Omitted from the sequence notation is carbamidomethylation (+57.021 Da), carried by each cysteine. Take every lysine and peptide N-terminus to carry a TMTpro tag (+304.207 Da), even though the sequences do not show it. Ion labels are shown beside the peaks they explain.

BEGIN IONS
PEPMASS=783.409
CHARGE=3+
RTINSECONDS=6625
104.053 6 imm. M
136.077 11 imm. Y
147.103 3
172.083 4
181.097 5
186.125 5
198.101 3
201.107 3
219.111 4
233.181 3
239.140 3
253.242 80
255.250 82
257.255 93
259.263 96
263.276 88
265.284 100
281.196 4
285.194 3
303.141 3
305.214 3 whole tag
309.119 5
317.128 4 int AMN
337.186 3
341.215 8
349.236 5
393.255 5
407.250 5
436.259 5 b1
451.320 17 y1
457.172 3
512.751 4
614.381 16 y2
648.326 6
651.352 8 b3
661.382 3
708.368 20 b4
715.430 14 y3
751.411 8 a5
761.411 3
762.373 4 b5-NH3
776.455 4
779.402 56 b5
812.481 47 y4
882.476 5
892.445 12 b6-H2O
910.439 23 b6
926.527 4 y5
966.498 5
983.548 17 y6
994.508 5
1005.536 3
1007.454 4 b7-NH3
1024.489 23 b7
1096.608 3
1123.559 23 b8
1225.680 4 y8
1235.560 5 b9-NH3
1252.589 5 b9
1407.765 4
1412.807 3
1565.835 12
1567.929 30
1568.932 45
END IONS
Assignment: MTNGAMNVEIGNPTYK 99%
Mods: only the fixed ones
Intensity explained: 31%
Measured neutral mass: 2347.205 Da
Residues the ladder does not order: T2-N3

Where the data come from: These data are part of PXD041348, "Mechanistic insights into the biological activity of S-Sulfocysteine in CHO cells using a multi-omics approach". The analysed material came from Cricetulus griseus. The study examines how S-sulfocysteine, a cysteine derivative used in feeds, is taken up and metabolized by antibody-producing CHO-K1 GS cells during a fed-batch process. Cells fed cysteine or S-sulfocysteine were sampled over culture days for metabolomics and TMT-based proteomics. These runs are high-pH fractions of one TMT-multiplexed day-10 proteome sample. Experimental condition: run type: fraction series; strain: CHO-K1 GS; material: cells; extract: tryptic peptides, high pH reversed-phase fraction; fraction: fraction 3. The digesting enzyme was trypsin. Spectra were acquired on timsTOF Pro.